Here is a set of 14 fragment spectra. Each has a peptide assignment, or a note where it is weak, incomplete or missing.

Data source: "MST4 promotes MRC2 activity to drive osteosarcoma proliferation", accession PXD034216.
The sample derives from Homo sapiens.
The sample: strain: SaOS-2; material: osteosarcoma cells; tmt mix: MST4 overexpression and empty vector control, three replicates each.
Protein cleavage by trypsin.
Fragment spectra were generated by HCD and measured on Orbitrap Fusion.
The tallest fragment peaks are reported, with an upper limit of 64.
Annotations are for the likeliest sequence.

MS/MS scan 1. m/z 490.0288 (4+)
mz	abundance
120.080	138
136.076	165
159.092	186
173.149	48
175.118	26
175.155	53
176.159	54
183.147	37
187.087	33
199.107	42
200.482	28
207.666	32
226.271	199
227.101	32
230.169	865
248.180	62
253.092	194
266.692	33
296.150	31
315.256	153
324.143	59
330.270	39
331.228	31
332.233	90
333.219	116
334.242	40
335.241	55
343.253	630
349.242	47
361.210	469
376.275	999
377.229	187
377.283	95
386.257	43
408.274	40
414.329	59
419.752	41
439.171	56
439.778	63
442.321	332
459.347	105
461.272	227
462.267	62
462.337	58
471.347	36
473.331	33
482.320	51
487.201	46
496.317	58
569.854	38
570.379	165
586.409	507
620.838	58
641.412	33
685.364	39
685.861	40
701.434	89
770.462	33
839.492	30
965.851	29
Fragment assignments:
ion	m/z
y1+ +K[+229.1629]	376.275
y3+ +PI	586.409
y4+ +D	701.434
y5++ +H	419.752
b1+ +[+229.1629]-L	343.253
b2+ +V	442.321
b3+ +Q	570.379
b4+ +A	641.412
b5+ +E	770.462
y2-H2O+	471.347
y9-H2O++	685.364
a1+	315.256
a2+	414.329
internal-HD	253.092
internal-WH-CO	296.150
internal-WH	324.143
internal-WHD	439.171
immonium Y	136.076
immonium W	159.092
tag ion	230.169
y9-H2O++ iso1	685.861
First choice: [+229.1629]-LVQAEYWHDPIK[+229.1629] - firm, 99%
Source protein: Palmitoyl-protein thioesterase 1 (PPT1, P50897)
Protein's organism: Homo sapiens
Stretches of unproven order: Y6-W7, P10-I11

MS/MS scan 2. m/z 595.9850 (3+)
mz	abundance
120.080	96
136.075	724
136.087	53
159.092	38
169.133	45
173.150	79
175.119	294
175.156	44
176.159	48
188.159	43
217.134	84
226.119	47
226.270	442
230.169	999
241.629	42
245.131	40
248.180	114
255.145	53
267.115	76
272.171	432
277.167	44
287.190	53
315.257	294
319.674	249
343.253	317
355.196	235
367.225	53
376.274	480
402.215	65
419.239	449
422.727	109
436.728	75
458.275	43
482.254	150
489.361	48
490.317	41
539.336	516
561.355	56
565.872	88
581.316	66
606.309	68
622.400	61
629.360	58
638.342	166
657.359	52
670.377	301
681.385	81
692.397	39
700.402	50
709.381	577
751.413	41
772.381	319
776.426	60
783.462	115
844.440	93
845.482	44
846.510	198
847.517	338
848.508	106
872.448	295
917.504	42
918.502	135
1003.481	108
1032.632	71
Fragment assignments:
ion	m/z
y1+ +K[+229.1629]	376.274
y2+ +Y	539.336
y3+ +M	670.377
y4+ +L	783.462
b1+ +[+229.1629]-H	367.225
b2+ +D	482.254
b2++	241.629
b3+ +V	581.316
b4+ +G	638.342
b4++	319.674
b5+ +A	709.381
b5++	355.196
b6+ +Y	872.448
b6++	436.728
b7+ +M	1003.481
a5+	681.385
immonium Y	136.075
tag ion	230.169
First choice: [+229.1629]-HDVGAYMLMYK[+229.1629] - firm, 99%
Source protein: DNA-dependent protein kinase catalytic subunit (PRKDC, P78527)
Protein's organism: Homo sapiens
Stretches of unproven order: none

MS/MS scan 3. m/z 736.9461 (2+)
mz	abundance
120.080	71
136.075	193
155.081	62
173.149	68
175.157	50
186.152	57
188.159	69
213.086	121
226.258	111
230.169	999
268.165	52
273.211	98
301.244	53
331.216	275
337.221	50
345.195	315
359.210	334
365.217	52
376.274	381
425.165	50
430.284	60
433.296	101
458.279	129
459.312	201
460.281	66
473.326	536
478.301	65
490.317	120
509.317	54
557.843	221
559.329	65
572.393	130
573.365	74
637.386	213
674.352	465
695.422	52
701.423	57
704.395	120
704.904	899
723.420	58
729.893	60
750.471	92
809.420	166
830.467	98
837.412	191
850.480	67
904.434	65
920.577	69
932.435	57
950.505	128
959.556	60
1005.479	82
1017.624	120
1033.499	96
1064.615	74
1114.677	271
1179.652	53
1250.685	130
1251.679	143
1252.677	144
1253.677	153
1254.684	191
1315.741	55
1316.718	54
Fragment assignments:
ion	m/z
y1+ +K[+229.1629]	376.274
y2+ +N	490.317
y3+ +F	637.386
y4+ +I	750.471
y6+ +GL	920.577
y7+ +P	1017.624
y7++	509.317
y8+ +P	1114.677
y8++	557.843
b1+ +[+229.1629]-E	359.210
b5+	723.420
a1+	331.216
a5+	695.422
internal-PGL	268.165
internal-PPGL	365.217
internal-PPGLI	478.301
immonium F	120.080
tag ion	230.169
First choice: [+229.1629]-EPPGLIFNK[+229.1629] - firm, 99%
Source protein: Surfeit locus protein 6 (SURF6, O75683)
Protein's organism: Homo sapiens
Stretches of unproven order: G4-L5

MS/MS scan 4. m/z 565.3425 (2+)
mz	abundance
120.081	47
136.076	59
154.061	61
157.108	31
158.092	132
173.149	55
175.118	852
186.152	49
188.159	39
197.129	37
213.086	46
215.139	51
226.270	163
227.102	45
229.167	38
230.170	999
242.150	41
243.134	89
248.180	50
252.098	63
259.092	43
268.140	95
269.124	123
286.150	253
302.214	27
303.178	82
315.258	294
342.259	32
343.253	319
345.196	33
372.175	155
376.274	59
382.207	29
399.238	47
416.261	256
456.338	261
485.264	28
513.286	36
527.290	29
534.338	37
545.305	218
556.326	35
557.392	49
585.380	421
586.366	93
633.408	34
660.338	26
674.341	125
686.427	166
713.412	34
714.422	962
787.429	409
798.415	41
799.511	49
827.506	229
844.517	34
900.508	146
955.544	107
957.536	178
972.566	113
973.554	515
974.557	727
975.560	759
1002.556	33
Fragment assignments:
ion	m/z
y1+ +R	175.118
y2+ +Q	303.178
y3+ +L	416.261
y4+ +E	545.305
y5+ +E	674.341
y6+ +L	787.429
b1+ +[+229.1629]-L	343.253
b2+ +L	456.338
b3+ +E	585.380
b4+ +E	714.422
b5+ +L	827.506
y1-H2O+	157.108
y1-NH3+	158.092
y2-NH3+	286.150
y3-NH3+	399.238
y4-H2O+	527.290
a1+	315.258
a4+	686.427
a5+	799.511
internal-LE-CO	215.139
internal-LQ	242.150
internal-LE	243.134
internal-EE	259.092
internal-LEE	372.175
tag ion	230.170
First choice: [+229.1629]-LLEELQR - tentative, 50% / [+229.1629]-LIEELQR - tentative, 50%

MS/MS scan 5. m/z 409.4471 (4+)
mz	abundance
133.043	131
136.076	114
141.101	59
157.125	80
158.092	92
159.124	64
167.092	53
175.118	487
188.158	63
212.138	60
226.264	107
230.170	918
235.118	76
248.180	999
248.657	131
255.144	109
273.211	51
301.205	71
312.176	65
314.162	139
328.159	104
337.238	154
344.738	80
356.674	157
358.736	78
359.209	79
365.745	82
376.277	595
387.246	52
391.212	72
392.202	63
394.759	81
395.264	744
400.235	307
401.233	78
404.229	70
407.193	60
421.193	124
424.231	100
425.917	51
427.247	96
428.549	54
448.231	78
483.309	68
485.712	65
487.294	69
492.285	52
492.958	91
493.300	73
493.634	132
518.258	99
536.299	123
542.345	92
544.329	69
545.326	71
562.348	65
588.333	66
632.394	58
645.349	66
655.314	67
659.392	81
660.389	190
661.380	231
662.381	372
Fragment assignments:
ion	m/z
y1+ +K[+229.1629]	376.277
y2+ +C[+57.0215]	536.299
b2+ +[+229.1629]-C[+57.0215]Q	518.258
b3+ +H	655.314
b3++	328.159
b4++ +G	356.674
b5++ +E	421.193
b6++ +E	485.712
immonium C(cam)	133.043
tag ion	230.170
First choice: [+229.1629]-C[+57.0215]QHGEEEC[+57.0215]K[+229.1629] - good, 90%
Source protein: Gamma-interferon-inducible lysosomal thiol reductase (IFI30, P13284)
Protein's organism: Homo sapiens
Stretches of unproven order: C1-Q2

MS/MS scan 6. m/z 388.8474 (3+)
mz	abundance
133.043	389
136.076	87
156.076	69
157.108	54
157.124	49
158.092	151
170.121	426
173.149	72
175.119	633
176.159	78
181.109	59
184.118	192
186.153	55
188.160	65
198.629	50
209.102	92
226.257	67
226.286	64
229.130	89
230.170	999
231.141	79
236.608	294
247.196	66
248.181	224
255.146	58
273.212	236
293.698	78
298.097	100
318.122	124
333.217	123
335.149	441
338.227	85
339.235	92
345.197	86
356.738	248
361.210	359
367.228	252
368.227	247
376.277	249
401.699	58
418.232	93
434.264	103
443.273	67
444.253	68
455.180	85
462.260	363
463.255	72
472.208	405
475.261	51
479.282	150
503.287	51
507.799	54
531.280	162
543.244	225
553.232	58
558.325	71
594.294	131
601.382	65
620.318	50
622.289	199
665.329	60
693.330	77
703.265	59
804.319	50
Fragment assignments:
ion	m/z
y1+ +R	175.119
y2+ +C[+57.0215]	335.149
y3+ +H	472.208
y3++	236.608
y4+ +A	543.244
y6+ +TC[+57.0215]	804.319
b1+ +[+229.1629]-M	361.210
b2+ +T	462.260
b3+ +C[+57.0215]	622.289
b4+ +A	693.330
y1-H2O+	157.108
y1-NH3+	158.092
y2-NH3+	318.122
y3-NH3+	455.180
a1+	333.217
a2+	434.264
a3+	594.294
a4+	665.329
immonium C(cam)	133.043
tag ion	230.170
First choice: [+229.1629]-MTC[+57.0215]AHC[+57.0215]R - firm, 99%
Source protein: Zinc finger MYM-type protein 3 (ZMYM3, Q14202)
Protein's organism: Homo sapiens
Stretches of unproven order: none

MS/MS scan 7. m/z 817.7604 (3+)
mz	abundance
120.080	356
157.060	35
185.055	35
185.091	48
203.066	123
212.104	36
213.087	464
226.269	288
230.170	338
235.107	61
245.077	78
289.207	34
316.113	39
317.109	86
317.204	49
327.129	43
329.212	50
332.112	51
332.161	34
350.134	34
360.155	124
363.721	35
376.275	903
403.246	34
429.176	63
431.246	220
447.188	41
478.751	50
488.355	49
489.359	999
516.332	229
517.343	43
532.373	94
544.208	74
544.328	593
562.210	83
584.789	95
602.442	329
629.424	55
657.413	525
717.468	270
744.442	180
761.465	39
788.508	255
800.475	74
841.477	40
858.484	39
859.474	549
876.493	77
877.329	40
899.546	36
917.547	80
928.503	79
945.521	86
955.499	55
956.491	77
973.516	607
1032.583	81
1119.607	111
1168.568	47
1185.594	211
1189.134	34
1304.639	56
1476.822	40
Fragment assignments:
ion	m/z
y1+ +K[+229.1629]	376.275
y2+ +I	489.359
y3+ +I	602.442
y4+ +D	717.468
y5+ +A	788.508
y6+ +E	917.547
y7+ +D	1032.583
y8+ +S	1119.607
b1+ +[+229.1629]-S	317.204
b2+ +N	431.246
b3+ +I	544.328
b4+ +L	657.413
b5+ +S	744.442
b6+ +D	859.474
b7+ +N	973.516
b9+ +PD	1185.594
y6-H2O+	899.546
b7-H2O+	955.499
b7-NH3+	956.491
b9-NH3+	1168.568
a1+	289.207
a2+	403.246
a3+	516.332
a7+	945.521
internal-SD-H2O	185.055
internal-PD-CO	185.091
internal-SD	203.066
internal-NP	212.104
internal-PD	213.087
internal-FS	235.107
internal-DE	245.077
internal-DEA	316.113
internal-SDN	317.109
internal-DNP	327.129
internal-DFS	350.134
internal-PDF	360.155
internal-PDFS	447.188
internal-PDFSD	562.210
immonium F	120.080
tag ion	230.170
First choice: [+229.1629]-SNILSDNPDFSDEADIIK[+229.1629] - firm, 99%
Source protein: WD repeat and HMG-box DNA-binding protein 1 (WDHD1, O75717)
Protein's organism: Homo sapiens
Stretches of unproven order: P8-D9

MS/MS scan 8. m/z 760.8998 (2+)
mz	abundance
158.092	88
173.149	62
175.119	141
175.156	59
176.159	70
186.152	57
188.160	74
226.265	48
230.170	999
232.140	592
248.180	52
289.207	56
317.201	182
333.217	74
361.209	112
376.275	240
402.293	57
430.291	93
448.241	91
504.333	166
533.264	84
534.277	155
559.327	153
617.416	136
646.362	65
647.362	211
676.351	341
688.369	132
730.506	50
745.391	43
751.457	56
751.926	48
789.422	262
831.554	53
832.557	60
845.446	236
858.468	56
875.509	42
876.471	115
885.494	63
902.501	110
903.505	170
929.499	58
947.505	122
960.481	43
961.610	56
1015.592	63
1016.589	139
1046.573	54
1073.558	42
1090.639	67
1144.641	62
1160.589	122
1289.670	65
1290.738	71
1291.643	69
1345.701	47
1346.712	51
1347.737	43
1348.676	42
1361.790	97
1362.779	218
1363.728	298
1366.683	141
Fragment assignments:
ion	m/z
y1+ +R	175.119
y2+ +G	232.140
y8+	845.446
y9+ +D	960.481
y10+ +L	1073.558
y11+ +S	1160.589
b1+ +[+229.1629]-M	361.209
b2+ +S	448.241
b4+ +LD	676.351
b6+ +IS	876.471
b7+ +A	947.505
b8+ +V	1046.573
b10+ +QD	1289.670
y1-NH3+	158.092
b7-H2O+	929.499
a1+	333.217
tag ion	230.170
First choice: [+229.1629]-MSLDISAVQDGR - firm, 99%
Source protein: DNA topoisomerase 2-binding protein 1 (TOPBP1, Q92547)
Protein's organism: Homo sapiens
Stretches of unproven order: I5-S6, Q9-D10

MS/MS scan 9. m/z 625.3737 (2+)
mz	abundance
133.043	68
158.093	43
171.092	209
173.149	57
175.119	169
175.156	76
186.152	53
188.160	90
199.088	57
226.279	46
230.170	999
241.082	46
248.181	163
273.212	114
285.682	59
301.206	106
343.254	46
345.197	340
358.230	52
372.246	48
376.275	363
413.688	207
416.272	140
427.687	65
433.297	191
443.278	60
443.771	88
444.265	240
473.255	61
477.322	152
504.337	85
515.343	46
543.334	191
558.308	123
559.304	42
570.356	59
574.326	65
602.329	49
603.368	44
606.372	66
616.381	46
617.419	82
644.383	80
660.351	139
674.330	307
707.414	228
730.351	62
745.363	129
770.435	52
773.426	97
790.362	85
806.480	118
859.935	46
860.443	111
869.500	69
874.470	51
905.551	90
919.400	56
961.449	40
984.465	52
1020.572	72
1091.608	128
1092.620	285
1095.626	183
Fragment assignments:
ion	m/z
y1+ +K[+229.1629]	376.275
y2+ +T	477.322
y3+ +E	606.372
y4+ +T	707.414
y5+ +V	806.480
y6+ +V	905.551
b1+ +[+229.1629]-D	345.197
b2+ +V	444.265
b3+ +V	543.334
b4+ +T	644.383
b5+ +E	773.426
b6+ +T	874.470
a2+	416.272
a3+	515.343
tag ion	230.170
First choice: [+229.1629]-DVVTETK[+229.1629] - firm, 99%
Source protein: Disintegrin and metalloproteinase domain-containing protein 15 (ADAM15, Q13444)
Protein's organism: Homo sapiens
Stretches of unproven order: none

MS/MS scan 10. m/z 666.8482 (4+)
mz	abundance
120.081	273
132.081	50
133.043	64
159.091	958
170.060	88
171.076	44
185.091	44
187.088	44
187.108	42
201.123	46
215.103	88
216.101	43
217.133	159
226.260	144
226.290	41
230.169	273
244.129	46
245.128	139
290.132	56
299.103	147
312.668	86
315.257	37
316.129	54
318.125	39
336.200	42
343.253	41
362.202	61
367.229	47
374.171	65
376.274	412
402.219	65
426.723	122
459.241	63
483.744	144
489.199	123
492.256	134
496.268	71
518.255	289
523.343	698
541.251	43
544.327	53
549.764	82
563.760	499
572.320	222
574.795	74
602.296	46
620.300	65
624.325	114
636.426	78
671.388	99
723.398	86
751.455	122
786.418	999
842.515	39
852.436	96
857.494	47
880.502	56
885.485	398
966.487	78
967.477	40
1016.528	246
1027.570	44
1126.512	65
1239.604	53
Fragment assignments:
ion	m/z
y1+ +K[+229.1629]	376.274
y2+ +F	523.343
y3+ +I	636.426
y4+ +D	751.455
y5+ +E	880.502
y6+ +F	1027.570
b1+ +[+229.1629]-H	367.229
b2+ +E	496.268
b3+ +Q	624.325
b3++	312.668
b4+ +V	723.398
b4++	362.202
b5+ +E	852.436
b5++	426.723
b6+ +N	966.487
b6++	483.744
b7+ +C[+57.0215]	1126.512
b7++	563.760
b8+ +L	1239.604
b8++	620.300
internal-PFE	374.171
internal-PFED	489.199
immonium F	120.081
immonium C(cam)	133.043
tag ion	230.169
First choice: [+229.1629]-HEQVENC[+57.0215]LLTSPFEDIFK[+229.1629] - firm, 99%
Source protein: DNA polymerase alpha subunit B (POLA2, Q14181)
Protein's organism: Homo sapiens
Stretches of unproven order: L9-P12

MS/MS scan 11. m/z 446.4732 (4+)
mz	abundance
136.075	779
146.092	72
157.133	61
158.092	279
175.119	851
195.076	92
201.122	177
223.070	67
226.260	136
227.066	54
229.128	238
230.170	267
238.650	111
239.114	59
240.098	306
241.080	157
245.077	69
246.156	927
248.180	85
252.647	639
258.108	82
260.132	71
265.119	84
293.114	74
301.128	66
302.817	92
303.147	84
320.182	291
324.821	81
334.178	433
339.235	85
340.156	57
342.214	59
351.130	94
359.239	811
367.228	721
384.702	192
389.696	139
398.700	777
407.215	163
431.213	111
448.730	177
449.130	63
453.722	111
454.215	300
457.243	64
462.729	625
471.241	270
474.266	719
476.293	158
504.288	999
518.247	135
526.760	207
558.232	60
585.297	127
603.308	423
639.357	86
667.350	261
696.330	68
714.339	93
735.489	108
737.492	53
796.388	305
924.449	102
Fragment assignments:
ion	m/z
y1+ +R	175.119
y2+ +A	246.156
y3+ +L	359.239
y4+ +D	474.266
y5+ +E	603.308
b1+ +[+229.1629]-H	367.228
b2+ +H	504.288
b2++	252.647
b3+ +Y	667.350
b3++	334.178
b4+ +E	796.388
b4++	398.700
b5+ +Q	924.449
b5++	462.729
b6++ +Q	526.760
y1-NH3+	158.092
y2-NH3+	229.128
y3-NH3+	342.214
y4-NH3+	457.243
y5-H2O+	585.297
y6-NH3+	714.339
b4-H2O++	389.696
b5-H2O++	453.722
b5-NH3++	454.215
b6-NH3++	518.247
a1+	339.235
a2+	476.293
a3+	639.357
internal-ED-H2O	227.066
internal-EQ-H2O	240.098
internal-ED	245.077
internal-EQ	258.108
internal-YE-CO	265.119
internal-YE	293.114
internal-HY	301.128
internal-HYEQ	558.232
immonium Y	136.075
tag ion	230.170
First choice: [+229.1629]-HHYEQQQEDLAR - firm, 99%
Stretches of unproven order: none

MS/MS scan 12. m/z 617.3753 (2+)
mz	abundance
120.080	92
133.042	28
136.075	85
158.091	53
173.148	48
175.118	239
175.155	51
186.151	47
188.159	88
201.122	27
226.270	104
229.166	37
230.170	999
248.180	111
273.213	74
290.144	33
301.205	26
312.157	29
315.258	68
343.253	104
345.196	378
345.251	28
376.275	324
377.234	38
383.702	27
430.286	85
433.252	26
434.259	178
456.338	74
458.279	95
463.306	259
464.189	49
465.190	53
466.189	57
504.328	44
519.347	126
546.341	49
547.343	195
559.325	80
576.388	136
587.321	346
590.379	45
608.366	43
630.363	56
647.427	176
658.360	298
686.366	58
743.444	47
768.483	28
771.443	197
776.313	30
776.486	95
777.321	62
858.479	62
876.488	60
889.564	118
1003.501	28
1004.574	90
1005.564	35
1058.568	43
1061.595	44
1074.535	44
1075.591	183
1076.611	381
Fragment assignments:
ion	m/z
y1+ +K[+229.1629]	376.275
y2+ +S	463.306
y3+ +L	576.388
y4+ +A	647.427
b1+ +[+229.1629]-D	345.196
b2+ +L	458.279
b3+ +E	587.321
b4+ +A	658.360
b5+ +L	771.443
b6+ +S	858.479
a2+	430.286
a3+	559.325
a4+	630.363
a5+	743.444
prec-H2O++	608.366
tag ion	230.170
First choice: [+229.1629]-DLEALSK[+229.1629] - firm, 99%
Source protein: Dystonin (DST, Q03001)
Protein's organism: Homo sapiens
Stretches of unproven order: none

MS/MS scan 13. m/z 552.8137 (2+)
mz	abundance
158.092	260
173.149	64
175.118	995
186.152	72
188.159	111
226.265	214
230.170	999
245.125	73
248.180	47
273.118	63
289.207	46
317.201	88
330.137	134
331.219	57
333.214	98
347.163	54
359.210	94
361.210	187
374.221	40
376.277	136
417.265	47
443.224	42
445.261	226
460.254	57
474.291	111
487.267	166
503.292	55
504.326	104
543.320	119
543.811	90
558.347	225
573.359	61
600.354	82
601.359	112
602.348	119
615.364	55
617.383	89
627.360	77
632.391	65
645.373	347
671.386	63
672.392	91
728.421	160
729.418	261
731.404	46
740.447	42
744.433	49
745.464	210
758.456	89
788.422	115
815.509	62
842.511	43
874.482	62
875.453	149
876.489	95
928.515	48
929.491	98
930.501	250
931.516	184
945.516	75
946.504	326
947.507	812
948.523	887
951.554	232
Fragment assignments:
ion	m/z
y1+ +R	175.118
y3+ +GD	347.163
y4+ +I	460.254
y7+ +ALS	731.404
y8+ +G	788.422
b1+ +[+229.1629]-S	317.201
b2+ +G	374.221
b3+ +A	445.261
b4+ +L	558.347
b5+ +S	645.373
b6+ +I	758.456
b8+ +GD	930.501
y1-NH3+	158.092
y2-NH3+	273.118
y3-NH3+	330.137
y4-NH3+	443.224
b5-H2O+	627.360
b6-H2O+	740.447
a1+	289.207
a3+	417.265
a5+	617.383
prec-H2O++	543.811
tag ion	230.170
First choice: [+229.1629]-SGALSIGDR - firm, 99%
Source protein: Amyloid-beta A4 precursor protein-binding family A member 3 (APBA3, O96018)
Protein's organism: Homo sapiens
Stretches of unproven order: G7-D8

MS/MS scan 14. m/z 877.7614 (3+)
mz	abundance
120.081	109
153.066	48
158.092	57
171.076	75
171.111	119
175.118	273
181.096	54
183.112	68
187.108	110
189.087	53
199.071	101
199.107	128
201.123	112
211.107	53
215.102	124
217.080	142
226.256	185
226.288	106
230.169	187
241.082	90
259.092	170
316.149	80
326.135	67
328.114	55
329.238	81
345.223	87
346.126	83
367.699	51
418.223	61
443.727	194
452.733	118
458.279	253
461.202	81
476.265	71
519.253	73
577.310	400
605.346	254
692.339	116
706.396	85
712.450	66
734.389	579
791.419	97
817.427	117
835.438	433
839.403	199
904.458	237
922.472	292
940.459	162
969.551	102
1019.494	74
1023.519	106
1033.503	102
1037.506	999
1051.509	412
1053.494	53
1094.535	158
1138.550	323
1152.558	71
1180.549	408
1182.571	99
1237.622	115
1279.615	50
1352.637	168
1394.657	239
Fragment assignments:
ion	m/z
y1+ +R	175.118
y3+ +GL	345.223
y4+ +M	476.265
y5+ +T	577.310
y6+ +D	692.339
y7+ +F	839.403
y8+ +T	940.459
y9+ +P	1037.506
y9++	519.253
y10+ +T	1138.550
y11+ +V	1237.622
y12+ +D	1352.637
b1+ +[+229.1629]-V	329.238
b2+ +E	458.279
b3+ +F	605.346
b4+ +E	734.389
b5+ +T	835.438
b6+ +S	922.472
b7+ +E	1051.509
b8+ +E	1180.549
b9+ +V	1279.615
b10+ +D	1394.657
y1-NH3+	158.092
y9-H2O+	1019.494
b5-H2O+	817.427
b6-H2O+	904.458
b7-H2O+	1033.503
a4+	706.396
a7+	1023.519
a8+	1152.558
internal-TS-H2O	171.076
internal-GL	171.111
internal-TP-H2O	181.096
internal-VT-H2O	183.112
internal-VD-CO	187.108
internal-TS	189.087
internal-SE-H2O	199.071
internal-TP	199.107
internal-VT	201.123
internal-VD	215.102
internal-SE	217.080
internal-EE-H2O	241.082
internal-EE	259.092
internal-DVT	316.149
internal-PTFD	461.202
immonium F	120.081
tag ion	230.169
First choice: [+229.1629]-VEFETSEEVDVTPTFDTMGLR - firm, 99%
Source protein: Eukaryotic initiation factor 4A-III (EIF4A3, P38919)
Protein's organism: Homo sapiens
Stretches of unproven order: G19-L20